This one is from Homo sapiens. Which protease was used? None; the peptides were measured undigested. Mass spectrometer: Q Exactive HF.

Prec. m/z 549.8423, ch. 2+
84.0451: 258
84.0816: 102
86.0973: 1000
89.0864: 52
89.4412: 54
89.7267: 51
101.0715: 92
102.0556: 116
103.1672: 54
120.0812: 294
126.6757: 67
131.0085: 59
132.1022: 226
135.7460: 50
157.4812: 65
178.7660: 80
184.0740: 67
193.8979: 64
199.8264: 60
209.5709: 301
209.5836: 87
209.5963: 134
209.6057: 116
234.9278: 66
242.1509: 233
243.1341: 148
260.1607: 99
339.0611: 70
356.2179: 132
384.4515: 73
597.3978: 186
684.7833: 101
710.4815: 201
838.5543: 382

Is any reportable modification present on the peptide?
No, nothing to report.

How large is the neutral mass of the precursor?
It comes to 1097.670 Da, via (m/z − 1.00728) × 2.

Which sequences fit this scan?
KLIEILEQL, probability 0.85

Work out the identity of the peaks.
L/I immonium 86.10
E-H2O immonium 84.05
y2-H2O 242.15
y1 132.10
b6 710.48
b5 597.40
y2-NH3 243.13
LIE internal 356.22
E immonium 102.06
K-NH3 immonium 84.08
y2 260.16
Q immonium 101.07

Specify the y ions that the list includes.
y1 and y2.

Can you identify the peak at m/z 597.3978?
The peak at m/z 597.3978 belongs to b5, i.e. the first 5 residues (KLIEI), charge 1+.

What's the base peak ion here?
m/z: 86.0973 | Ion: L/I immonium | Description: the immonium ion of leucine or isoleucine